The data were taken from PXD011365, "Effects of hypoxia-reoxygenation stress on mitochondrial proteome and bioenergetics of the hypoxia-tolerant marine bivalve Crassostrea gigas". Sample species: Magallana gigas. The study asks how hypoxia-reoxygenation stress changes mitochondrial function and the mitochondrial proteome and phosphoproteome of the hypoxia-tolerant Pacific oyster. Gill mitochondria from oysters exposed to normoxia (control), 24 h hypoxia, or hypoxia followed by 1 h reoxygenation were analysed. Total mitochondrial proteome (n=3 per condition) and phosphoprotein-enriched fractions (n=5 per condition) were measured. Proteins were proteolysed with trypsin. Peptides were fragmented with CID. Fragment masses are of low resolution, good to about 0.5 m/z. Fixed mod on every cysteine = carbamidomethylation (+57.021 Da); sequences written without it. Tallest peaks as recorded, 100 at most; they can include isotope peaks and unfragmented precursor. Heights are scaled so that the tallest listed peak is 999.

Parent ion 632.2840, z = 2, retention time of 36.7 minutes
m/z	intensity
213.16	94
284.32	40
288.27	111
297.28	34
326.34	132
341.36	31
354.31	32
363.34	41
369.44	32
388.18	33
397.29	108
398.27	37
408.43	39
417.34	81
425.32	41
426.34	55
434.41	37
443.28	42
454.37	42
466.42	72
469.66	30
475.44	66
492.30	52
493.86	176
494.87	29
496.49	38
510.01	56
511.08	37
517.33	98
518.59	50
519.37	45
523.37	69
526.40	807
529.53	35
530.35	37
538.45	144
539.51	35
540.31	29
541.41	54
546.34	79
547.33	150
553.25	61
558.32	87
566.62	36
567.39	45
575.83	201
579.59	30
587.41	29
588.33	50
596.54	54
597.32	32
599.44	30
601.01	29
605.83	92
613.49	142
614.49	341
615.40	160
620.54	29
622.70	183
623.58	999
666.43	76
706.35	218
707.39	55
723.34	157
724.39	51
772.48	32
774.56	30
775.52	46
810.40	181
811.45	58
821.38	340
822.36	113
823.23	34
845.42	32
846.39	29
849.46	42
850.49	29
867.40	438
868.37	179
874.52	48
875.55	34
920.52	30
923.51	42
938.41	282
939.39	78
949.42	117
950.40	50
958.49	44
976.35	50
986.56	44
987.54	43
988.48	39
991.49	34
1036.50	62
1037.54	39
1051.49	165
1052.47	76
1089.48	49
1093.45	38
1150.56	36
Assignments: y(2) +LR (288.27), y(3) +E (417.34), y(4) +E (546.34), y(5) +C (706.35), y(6) +D (821.38), y(7) +Q (949.42), y(8) +S (1036.50), y(9) +G (1093.45), y(9)^2+ (547.33), y(10) +G (1150.56), y(10)^2+ (575.83), b(5) (443.28), b(6) +D (558.32), b(9) +CEE (976.35), b(10) +L (1089.48), y(9)-H2O^2+ (538.45), b(4)-H2O (297.28), b(5)-H2O (425.32), prec-H2O^2+ (623.58), y(5) isotope (707.39), y(6) isotope (822.36), y(7) isotope (950.40), y(8) isotope (1037.54)
Proposed peptides:
* LGGSQDCEELR: 99%
Molecular formula: C49H82N16O21S; Monoisotopic mass: 1262.5561 Da; Explained intensity: 33%; Backbone bonds with an ion: 10 of 10; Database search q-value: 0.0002; Neutral mass: 1262.553 Da; Stretches of unproven order: none